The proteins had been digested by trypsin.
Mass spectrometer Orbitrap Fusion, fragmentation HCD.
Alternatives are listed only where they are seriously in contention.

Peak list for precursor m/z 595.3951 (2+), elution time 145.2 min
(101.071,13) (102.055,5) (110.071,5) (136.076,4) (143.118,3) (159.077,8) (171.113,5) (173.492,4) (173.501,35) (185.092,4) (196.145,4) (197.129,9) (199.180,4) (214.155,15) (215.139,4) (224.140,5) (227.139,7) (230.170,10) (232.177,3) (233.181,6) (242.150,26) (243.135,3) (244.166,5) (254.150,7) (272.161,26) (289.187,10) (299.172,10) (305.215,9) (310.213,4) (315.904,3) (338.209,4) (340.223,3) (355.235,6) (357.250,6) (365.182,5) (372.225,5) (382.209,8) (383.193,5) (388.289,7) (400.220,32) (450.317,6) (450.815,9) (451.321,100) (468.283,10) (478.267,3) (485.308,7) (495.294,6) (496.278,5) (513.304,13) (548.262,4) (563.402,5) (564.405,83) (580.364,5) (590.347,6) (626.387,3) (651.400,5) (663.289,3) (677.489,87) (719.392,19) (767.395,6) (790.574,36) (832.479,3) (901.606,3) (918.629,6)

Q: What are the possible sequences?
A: {"TGIQILLK[TMTpro]": 0.99}

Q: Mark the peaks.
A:
451.321  y1
677.489  y3
564.405  y2
790.574  y4
400.220  b4
242.150  int(IQ)
272.161  b3
214.155  int(IQ-CO)
513.304  b5
101.071  immonium Q
299.172  int(GIQ)
305.215  tag ion
382.209  b4-H2O
159.077  b2
254.150  b3-H2O
485.308  a5
355.235  int(IQI)
495.294  b5-H2O
918.629  y5
244.166  a3
372.225  a4
496.278  b5-NH3
383.193  b4-NH3
171.113  int(GI)
143.118  int(GI-CO)
901.606  y5-NH3
626.387  b6

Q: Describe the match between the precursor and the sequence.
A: A theoretical m/z of 595.3956 puts the error at -0.8 ppm.

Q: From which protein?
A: Clustered mitochondria protein homolog (Cluh, Q5SW19), residues 939 to 946.

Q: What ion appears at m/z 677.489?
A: That peak, m/z 677.489, is y3: the last 3 residues (LLK), charge 1+.

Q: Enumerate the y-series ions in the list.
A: y1, y2, y3, y4 and y5.